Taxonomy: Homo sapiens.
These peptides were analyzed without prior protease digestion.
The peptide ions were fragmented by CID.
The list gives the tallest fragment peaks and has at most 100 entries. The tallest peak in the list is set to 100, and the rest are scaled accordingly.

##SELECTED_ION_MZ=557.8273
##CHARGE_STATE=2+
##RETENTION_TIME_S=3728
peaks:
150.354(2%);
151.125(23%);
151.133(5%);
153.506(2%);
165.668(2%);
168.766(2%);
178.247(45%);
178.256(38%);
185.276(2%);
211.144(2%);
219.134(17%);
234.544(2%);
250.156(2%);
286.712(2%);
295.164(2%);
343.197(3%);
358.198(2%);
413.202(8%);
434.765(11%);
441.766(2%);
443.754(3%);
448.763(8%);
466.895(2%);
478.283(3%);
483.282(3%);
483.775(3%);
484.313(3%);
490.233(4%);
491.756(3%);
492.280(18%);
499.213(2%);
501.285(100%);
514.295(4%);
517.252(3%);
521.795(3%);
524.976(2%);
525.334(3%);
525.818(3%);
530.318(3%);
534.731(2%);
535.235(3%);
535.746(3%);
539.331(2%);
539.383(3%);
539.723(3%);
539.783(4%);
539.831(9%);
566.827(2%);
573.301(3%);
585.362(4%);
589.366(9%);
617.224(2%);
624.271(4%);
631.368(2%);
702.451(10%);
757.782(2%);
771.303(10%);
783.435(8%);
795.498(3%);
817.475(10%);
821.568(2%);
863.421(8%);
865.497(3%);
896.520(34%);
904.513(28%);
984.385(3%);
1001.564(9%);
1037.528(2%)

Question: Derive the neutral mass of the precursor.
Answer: That works out to 1113.640 Da: (m/z − 1.00728) × 2.

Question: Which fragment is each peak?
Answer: 219.134 = y2 +SL; 589.366 = y5 +RTI; 702.451 = y6 +L; 817.475 = y7 +D; 904.513 = y8 +S; 1001.564 = y9 +P; 501.285 = y9^2; 211.144 = b2 +LP; 413.202 = b4 +SD; 783.435 = b7 +LRT; 896.520 = b8 +I; 448.763 = b8^2; 492.280 = b9^2 +S; 443.754 = y8-H2O^2

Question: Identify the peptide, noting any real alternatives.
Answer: LPSDLRTISL
Estimated confidence: very strong

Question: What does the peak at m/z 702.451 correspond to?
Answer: It is y6 at m/z 702.451: the last 6 residues (LRTISL), charge 1+.